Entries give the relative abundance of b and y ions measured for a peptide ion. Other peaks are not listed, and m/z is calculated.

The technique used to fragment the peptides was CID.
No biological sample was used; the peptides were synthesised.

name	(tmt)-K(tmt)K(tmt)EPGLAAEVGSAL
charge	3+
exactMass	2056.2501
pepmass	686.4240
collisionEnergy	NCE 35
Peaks
1) 446.261  28 "y5"
2) 537.368  389 "b3++"
3) 670.947  83 "b6++"
4) 706.466  139 "b7++"
5) 741.984  222 "b8++"
6) 806.505  1000 "b9++"
7) 856.040  805 "b10++"
8) 884.550  500 "b11++"
9) 928.066  611 "b12++"
10) 963.585  306 "b13++"

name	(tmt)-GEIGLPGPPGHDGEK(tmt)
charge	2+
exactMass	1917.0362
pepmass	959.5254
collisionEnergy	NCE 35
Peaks
1) 376.276  70 "y1"
2) 416.234  110 "b2"
3) 505.318  10 "y2"
4) 529.318  100 "b3"
5) 533.280  40 "y8++"
6) 561.791  30 "y9++"
7) 562.340  380 "y3"
8) 586.340  490 "b4"
9) 610.317  70 "y10++"
10) 677.367  80 "y4"
11) 678.859  20 "b12++"
12) 699.424  680 "b5"
13) 751.912  10 "y13++"
14) 771.891  20 "b14++"
15) 796.477  30 "b6"
16) 814.426  40 "y5"
17) 853.498  140 "b7"
18) 871.447  50 "y6"
19) 968.500  50 "y7"
20) 1047.604  30 "b9"
21) 1065.553  200 "y8"
22) 1104.625  30 "b10"
23) 1122.574  70 "y9"
24) 1219.627  1000 "y10"
25) 1241.684  40 "b11"
26) 1332.711  20 "y11"
27) 1356.711  240 "b12"
28) 1389.732  70 "y12"
29) 1502.816  40 "y13"
30) 1542.775  40 "b14"

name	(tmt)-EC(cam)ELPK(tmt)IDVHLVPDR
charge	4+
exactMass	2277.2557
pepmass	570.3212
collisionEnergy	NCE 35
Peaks
1) 175.119  38 "y1"
2) 368.709  205 "y6++"
3) 387.199  115 "y3"
4) 418.243  551 "y7++"
5) 486.267  231 "y4"
6) 506.638  38 "y11+++"
7) 544.333  51 "y12+++"
8) 560.645  269 "b10+++"
9) 598.339  205 "b11+++"
10) 599.351  461 "y5"
11) 608.344  26 "b6++"
12) 631.362  179 "b12+++"
13) 648.286  64 "b3"
14) 664.886  13 "b7++"
15) 702.055  231 "b14+++"
16) 722.400  1000 "b8++"
17) 736.410  26 "y6"
18) 759.454  64 "y11++"
19) 761.370  26 "b4"
20) 771.934  372 "b9++"
21) 840.463  38 "b10++"

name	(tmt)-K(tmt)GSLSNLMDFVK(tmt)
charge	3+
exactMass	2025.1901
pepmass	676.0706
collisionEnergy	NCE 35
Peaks
1) 322.728  10 "b2++"
2) 366.244  40 "b3++"
3) 376.276  430 "y1"
4) 422.786  80 "b4++"
5) 466.302  120 "b5++"
6) 475.344  310 "y2"
7) 491.286  20 "y6++"
8) 523.324  940 "b6++"
9) 548.307  10 "y7++"
10) 579.866  730 "b7++"
11) 587.428  50 "b1"
12) 591.823  20 "y8++"
13) 622.413  630 "y3"
14) 644.450  260 "b2"
15) 645.386  630 "b8++"
16) 648.365  330 "y9++"
17) 691.881  10 "y10++"
18) 702.900  1000 "b9++"
19) 720.392  20 "y11++"
20) 731.482  20 "b3"
21) 737.440  500 "y4"
22) 776.434  460 "b10++"
23) 825.968  220 "b11++"
24) 844.566  30 "b4"
25) 868.480  380 "y5"
26) 931.598  20 "b5"
27) 981.564  50 "y6"
28) 1045.641  40 "b6"
29) 1095.607  40 "y7"
30) 1158.725  30 "b7"
31) 1182.639  30 "y8"
32) 1289.765  10 "b8"

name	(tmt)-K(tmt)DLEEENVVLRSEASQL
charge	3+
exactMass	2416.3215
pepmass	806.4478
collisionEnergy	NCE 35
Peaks
1) 294.218  15 "b1++"
2) 347.193  15 "y3"
3) 351.731  492 "b2++"
4) 408.273  62 "b3++"
5) 472.794  323 "b4++"
6) 537.316  338 "b5++"
7) 547.272  31 "y5"
8) 587.428  77 "b1"
9) 601.837  415 "b6++"
10) 634.304  31 "y6"
11) 658.859  1000 "b7++"
12) 702.455  62 "b2"
13) 708.393  877 "b8++"
14) 757.927  631 "b9++"
15) 790.405  169 "y7"
16) 814.469  77 "b10++"
17) 815.539  15 "b3"
18) 892.520  200 "b11++"
19) 903.489  200 "y8"
20) 936.036  108 "b12++"
21) 944.582  46 "b4"
22) 1000.557  462 "b13++"
23) 1002.558  385 "y9"
24) 1036.075  554 "b14++"
25) 1073.624  31 "b5"
26) 1079.591  446 "b15++"
27) 1101.626  62 "y10"
28) 1143.621  231 "b16++"
29) 1202.667  31 "b6"
30) 1215.669  77 "y11"
31) 1344.712  77 "y12"
32) 1473.754  31 "y13"
33) 1602.797  15 "y14"
34) 1715.881  46 "y15"

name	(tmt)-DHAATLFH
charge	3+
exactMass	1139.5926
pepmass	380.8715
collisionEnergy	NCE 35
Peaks
1) 156.077  450 "y1"
2) 241.632  970 "b2++"
3) 259.142  50 "y4++"
4) 277.150  1000 "b3++"
5) 294.661  20 "y5++"
6) 303.145  270 "y2"
7) 312.669  600 "b4++"
8) 330.179  100 "y6++"
9) 345.197  200 "b1"
10) 363.193  450 "b5++"
11) 398.709  90 "y7++"
12) 416.229  120 "y3"
13) 419.735  230 "b6++"
14) 482.256  950 "b2"
15) 493.269  170 "b7++"
16) 517.277  690 "y4"
17) 553.293  60 "b3"
18) 588.314  660 "y5"
19) 624.330  20 "b4"
20) 659.351  150 "y6"
21) 725.378  10 "b5"
22) 838.462  40 "b6"

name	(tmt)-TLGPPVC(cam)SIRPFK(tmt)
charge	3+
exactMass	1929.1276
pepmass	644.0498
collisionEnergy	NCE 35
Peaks
1) 310.702  40 "y3++"
2) 331.218  250 "b1"
3) 376.276  160 "y1"
4) 388.753  10 "y4++"
5) 444.302  240 "b2"
6) 445.295  110 "y5++"
7) 488.811  120 "y6++"
8) 501.323  400 "b3"
9) 523.344  60 "y2"
10) 568.826  50 "y7++"
11) 598.376  50 "b4"
12) 618.360  40 "y8++"
13) 620.397  700 "y3"
14) 655.876  170 "b10++"
15) 666.887  70 "y9++"
16) 695.429  20 "b5"
17) 704.403  20 "b11++"
18) 715.413  450 "y10++"
19) 743.924  1000 "y11++"
20) 776.498  20 "y4"
21) 777.937  60 "b12++"
22) 794.497  210 "b6"
23) 800.466  930 "y12++"
24) 889.582  240 "y5"
25) 954.528  70 "b7"
26) 976.614  10 "y6"
27) 1041.560  50 "b8"
28) 1136.645  30 "y7"
29) 1154.644  40 "b9"
30) 1332.766  40 "y9"

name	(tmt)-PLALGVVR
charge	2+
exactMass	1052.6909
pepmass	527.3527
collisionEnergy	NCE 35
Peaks
1) 175.119  240 "y1"
2) 274.187  30 "y2"
3) 327.223  20 "b1"
4) 373.256  20 "y3"
5) 430.277  160 "y4"
6) 440.307  240 "b2"
7) 511.344  310 "b3"
8) 543.361  180 "y5"
9) 614.398  320 "y6"
10) 624.428  270 "b4"
11) 681.450  640 "b5"
12) 727.482  180 "y7"
13) 780.518  1000 "b6"
14) 879.586  520 "b7"

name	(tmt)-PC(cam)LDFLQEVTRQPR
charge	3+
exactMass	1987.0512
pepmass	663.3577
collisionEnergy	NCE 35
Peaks
1) 272.172  50 "y2"
2) 378.727  70 "y6++"
3) 400.230  50 "y3"
4) 443.249  20 "y7++"
5) 487.254  50 "b2"
6) 507.278  30 "y8++"
7) 556.331  20 "y4"
8) 563.820  60 "y9++"
9) 600.338  60 "b3"
10) 637.354  1000 "y10++"
11) 694.868  60 "y11++"
12) 715.365  570 "b4"
13) 751.410  30 "y12++"
14) 756.448  30 "y6"
15) 794.921  110 "b11++"
16) 831.425  80 "y13++"
17) 858.951  130 "b12++"
18) 862.433  250 "b5"
19) 885.490  30 "y7"
20) 907.477  150 "b13++"
21) 975.517  130 "b6"
22) 1103.576  30 "b7"
23) 1232.618  40 "b8"